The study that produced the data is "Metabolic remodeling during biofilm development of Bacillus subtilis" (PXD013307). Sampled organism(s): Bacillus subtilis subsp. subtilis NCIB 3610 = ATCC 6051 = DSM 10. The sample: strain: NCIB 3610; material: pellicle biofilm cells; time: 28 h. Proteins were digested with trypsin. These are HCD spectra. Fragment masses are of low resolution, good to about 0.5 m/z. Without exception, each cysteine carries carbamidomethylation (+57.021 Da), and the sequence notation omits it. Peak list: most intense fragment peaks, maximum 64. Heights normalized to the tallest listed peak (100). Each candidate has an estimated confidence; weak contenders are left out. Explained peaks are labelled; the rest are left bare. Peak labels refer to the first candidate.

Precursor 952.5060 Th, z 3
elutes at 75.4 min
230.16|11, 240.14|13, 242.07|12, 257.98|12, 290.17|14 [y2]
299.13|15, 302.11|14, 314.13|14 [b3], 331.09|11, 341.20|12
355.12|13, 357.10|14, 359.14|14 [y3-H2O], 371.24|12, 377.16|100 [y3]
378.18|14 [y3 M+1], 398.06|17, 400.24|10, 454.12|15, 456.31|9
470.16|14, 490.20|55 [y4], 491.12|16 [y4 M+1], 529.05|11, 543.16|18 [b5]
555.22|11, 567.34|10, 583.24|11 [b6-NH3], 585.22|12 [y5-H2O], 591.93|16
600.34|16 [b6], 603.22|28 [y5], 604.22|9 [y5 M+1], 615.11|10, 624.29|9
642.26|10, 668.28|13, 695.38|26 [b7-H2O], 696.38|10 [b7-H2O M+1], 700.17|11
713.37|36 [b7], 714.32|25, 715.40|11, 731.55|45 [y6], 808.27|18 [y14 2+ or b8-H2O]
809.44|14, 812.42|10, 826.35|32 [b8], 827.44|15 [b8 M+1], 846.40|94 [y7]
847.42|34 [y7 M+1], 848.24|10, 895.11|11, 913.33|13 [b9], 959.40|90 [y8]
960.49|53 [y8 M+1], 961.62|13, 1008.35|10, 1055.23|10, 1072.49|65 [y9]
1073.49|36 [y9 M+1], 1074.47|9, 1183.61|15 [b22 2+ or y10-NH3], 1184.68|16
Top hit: ALEQTGLISLTNDEGLQLLDQILSDR (almost certain, 99%)
Mods: none; Calculated mass: 2854.4924 Da; Precursor mass error: +1.3 ppm; Intensity explained: 67%; Protein: Polyketide synthase PksL (pksL, Q05470); Location: 3892-3917; Taxon: Bacillus subtilis; Order taken from the database: A1-E3, Q4-T5, L10-Q17, D25-R26